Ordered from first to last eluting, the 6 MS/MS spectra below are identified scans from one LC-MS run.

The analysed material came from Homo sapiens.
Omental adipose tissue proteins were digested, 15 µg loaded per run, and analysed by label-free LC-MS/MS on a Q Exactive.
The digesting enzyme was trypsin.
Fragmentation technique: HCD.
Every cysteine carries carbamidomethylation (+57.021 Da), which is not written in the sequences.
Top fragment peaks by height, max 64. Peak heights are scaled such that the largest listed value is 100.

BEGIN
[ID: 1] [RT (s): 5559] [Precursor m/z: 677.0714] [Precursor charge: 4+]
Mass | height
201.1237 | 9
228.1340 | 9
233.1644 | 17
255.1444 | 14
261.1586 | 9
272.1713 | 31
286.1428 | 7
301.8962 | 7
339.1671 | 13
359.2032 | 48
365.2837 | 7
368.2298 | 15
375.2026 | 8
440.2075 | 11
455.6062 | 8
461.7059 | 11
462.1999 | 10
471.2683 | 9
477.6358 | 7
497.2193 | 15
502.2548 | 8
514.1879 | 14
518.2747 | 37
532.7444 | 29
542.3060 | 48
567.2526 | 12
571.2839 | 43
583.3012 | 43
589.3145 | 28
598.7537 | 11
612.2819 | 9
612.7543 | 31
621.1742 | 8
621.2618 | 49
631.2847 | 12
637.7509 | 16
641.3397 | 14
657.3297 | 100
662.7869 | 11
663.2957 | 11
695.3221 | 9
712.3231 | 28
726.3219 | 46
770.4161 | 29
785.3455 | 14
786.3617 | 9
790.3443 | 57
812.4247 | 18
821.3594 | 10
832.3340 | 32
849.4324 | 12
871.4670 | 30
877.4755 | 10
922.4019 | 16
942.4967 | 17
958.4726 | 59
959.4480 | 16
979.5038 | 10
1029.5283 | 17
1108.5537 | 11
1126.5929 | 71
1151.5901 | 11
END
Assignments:
228.1340  QV internal
255.1444  y2-NH3
272.1713  y2
461.7059  b8 2+
471.2683  y4
497.2193  b9 2+
532.7444  b10 2+
542.3060  y5
612.2819  b17 3+
612.7543  b11 2+
657.3297  y6
726.3219  b13 2+
770.4161  y7
785.3455  b7
790.3443  b14 2+
871.4670  y8
922.4019  b8
942.4967  y9
959.4480  b18-H2O 2+
1029.5283  y10
1108.5537  y11-H2O
1126.5929  y11
Candidate: (ac)-RDDDGALHAACQVQPSATLDAAQPR (confidence 99%)

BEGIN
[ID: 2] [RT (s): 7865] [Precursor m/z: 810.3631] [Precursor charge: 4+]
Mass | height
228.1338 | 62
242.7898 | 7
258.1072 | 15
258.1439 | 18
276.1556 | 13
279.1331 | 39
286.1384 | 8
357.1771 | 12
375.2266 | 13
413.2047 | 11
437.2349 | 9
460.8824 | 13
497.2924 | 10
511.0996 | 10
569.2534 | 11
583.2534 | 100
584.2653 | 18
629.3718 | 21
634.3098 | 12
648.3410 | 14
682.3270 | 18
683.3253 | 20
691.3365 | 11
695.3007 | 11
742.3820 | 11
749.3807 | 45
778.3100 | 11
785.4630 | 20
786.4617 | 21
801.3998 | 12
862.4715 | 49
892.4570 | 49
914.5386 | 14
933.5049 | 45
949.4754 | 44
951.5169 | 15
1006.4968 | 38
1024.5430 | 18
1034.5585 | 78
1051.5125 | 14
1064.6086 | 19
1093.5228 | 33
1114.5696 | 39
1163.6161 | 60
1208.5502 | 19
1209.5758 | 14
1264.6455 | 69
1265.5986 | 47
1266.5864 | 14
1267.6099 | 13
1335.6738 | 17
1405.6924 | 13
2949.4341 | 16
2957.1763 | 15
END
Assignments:
228.1338  b2
258.1439  y2-H2O
276.1556  y2
583.2534  y4
634.3098  b12 2+
682.3270  y5
683.3253  y5 M+1
691.3365  b14 2+
892.4570  y7
949.4754  y8
1006.4968  y9
1093.5228  y10
1208.5502  y11
1265.5986  y12
1267.6099  b12
Candidate: VQSTELCAGHLAGGTDSCQGDSGGPLVCFEK at M+1 (confidence 90%)

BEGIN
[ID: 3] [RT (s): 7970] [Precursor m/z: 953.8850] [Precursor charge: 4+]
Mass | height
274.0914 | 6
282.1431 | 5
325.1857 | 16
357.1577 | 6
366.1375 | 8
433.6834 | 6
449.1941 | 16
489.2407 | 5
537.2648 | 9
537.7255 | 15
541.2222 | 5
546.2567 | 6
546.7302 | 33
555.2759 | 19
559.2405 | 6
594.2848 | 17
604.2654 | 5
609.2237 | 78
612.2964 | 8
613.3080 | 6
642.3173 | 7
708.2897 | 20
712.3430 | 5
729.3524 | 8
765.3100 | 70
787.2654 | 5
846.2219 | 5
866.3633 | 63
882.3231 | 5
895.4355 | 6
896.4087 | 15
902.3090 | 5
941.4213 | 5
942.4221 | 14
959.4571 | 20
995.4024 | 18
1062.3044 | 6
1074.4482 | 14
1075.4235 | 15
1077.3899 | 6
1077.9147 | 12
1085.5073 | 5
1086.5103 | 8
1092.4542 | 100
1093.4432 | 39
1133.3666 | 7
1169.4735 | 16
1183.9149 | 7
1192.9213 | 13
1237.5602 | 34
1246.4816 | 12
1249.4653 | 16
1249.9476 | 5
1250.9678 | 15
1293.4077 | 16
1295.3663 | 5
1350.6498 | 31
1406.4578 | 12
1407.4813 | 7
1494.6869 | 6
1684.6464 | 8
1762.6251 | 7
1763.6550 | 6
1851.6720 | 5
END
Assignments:
325.1857  PNL internal
357.1577  PCV internal
433.6834  y7 2+
449.1941  y3
537.2648  b5-H2O
537.7255  y9-H2O 2+
546.7302  y9 2+
555.2759  b5
594.2848  b6-H2O
609.2237  y4
612.2964  b6
708.2897  y5
765.3100  y6
866.3633  y7
942.4221  b9-NH3
995.4024  y8
1074.4482  y9-H2O
1075.4235  y9-NH3
1077.3899  y18 2+
1092.4542  y9
1183.9149  y20-H2O 2+
1192.9213  y20 2+
1249.4653  y21 2+
1684.6464  y14
Candidate: ETPNLGPYSPCVLCACN(deam)GHSETCDPETGVCNCR (confidence 90%)

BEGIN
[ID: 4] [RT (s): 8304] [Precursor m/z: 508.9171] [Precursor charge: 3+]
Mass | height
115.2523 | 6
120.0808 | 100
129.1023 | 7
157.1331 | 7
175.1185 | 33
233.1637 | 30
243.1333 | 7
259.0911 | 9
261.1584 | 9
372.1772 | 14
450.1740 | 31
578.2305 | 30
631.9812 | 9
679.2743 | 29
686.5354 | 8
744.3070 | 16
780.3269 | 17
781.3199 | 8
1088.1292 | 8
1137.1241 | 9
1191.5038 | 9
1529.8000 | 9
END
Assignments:
120.0808  imm F
175.1185  y1
233.1637  a2
243.1333  LE internal
259.0911  EE internal
261.1584  b2
372.1772  LEE internal
450.1740  y3
578.2305  y4
679.2743  y5
780.3269  y6
Candidate: FLEELLTTQCDR (confidence 99%)

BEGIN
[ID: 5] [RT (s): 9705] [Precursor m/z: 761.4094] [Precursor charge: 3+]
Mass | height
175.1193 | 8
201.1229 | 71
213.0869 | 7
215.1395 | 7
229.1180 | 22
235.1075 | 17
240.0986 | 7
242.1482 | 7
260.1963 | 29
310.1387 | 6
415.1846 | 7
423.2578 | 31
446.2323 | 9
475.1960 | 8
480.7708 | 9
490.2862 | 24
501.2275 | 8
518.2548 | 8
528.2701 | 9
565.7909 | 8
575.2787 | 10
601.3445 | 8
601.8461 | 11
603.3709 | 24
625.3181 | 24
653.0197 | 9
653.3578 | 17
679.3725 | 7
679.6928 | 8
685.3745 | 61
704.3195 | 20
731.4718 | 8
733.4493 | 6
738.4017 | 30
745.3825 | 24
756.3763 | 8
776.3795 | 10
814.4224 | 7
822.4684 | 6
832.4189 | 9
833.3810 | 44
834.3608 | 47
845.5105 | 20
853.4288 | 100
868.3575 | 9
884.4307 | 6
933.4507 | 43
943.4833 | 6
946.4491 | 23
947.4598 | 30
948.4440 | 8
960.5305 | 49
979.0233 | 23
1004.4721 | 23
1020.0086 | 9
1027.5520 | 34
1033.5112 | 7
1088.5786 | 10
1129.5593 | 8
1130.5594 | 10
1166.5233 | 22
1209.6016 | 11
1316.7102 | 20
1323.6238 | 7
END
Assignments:
201.1229  a2
213.0869  PD internal
215.1395  TL internal
229.1180  b2
242.1482  LQ internal
260.1963  y2
310.1387  PPD internal
415.1846  PDTT internal
423.2578  y7 2+
480.7708  y8 2+
490.2862  y4
601.3445  y10 2+
601.8461  y10 2+ M+1
603.3709  y5
625.3181  PPDTTL internal
653.0197  y17 3+
653.3578  y17 3+ M+1
685.3745  y18 3+
731.4718  y6
822.4684  y14 2+
845.5105  y7
853.4288  b8
960.5305  y8
979.0233  y17 2+
1027.5520  y18 2+
1088.5786  y9
1316.7102  y11
Candidate: DLPPDTTLLDLQN(deam)NKITEIK (confidence 98%)
Apparently also in the isolation window: M(ox)AQQMLDLEEQLEEEEAAR, charge 3, m/z 760.34; its peaks: y1 175.1193, y4 446.2323, b4 475.1960, y5 575.2787, y6 704.3195, y8 946.4491

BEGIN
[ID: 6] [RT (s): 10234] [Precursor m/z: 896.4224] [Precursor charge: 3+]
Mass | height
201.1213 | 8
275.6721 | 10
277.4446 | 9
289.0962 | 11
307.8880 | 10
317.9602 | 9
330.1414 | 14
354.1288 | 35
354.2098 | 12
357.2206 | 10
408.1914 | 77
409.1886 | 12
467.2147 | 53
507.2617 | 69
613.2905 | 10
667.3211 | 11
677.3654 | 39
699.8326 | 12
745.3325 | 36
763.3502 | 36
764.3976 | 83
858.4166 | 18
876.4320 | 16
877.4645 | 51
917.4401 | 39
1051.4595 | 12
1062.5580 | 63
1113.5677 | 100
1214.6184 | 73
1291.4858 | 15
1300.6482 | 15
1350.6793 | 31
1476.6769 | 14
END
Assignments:
201.1213  TV internal
289.0962  CQ internal
330.1414  SNQ internal
408.1914  y3
507.2617  y4
667.3211  y12-NH3 2+
677.3654  y6
745.3325  b7-H2O
763.3502  b7
764.3976  y7
858.4166  b8-H2O
876.4320  b8
877.4645  y8
1062.5580  y10
Candidate: TGPCFTVISNQMCQGQLSGIVCTK at M+1 (confidence 90%)